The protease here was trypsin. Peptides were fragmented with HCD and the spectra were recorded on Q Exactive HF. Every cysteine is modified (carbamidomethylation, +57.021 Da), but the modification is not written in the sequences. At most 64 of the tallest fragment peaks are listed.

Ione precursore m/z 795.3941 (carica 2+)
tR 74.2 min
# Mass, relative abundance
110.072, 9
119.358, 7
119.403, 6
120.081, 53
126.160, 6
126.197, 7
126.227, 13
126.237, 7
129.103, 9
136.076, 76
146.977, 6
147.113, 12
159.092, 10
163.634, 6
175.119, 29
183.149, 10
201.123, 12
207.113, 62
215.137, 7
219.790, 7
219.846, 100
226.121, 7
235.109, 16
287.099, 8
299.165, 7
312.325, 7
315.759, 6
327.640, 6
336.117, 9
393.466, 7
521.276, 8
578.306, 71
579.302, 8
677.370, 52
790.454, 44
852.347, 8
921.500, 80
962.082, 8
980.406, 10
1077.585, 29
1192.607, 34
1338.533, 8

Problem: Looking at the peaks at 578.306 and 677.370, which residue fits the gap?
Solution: The two peaks differ by 99.064; this matches valine (V), residue mass 99.068.

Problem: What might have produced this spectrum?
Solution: SFYDGVMLVGAFAGR, probability 0.99

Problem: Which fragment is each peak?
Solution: y1 at 175.119, y5 at 521.276, y6 at 578.306, y7 at 677.370, y8 at 790.454, y9 at 921.500, y11 at 1077.585, y12 at 1192.607, b2 at 235.109, a2 at 207.113, internal-YDG at 336.117, Imm-F at 120.081, Imm-Y at 136.076

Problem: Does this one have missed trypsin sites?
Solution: Zero missed sites.

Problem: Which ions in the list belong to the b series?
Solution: b2.

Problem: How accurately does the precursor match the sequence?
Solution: m/z calculated: 795.3927. Resulting error: +1.8 ppm.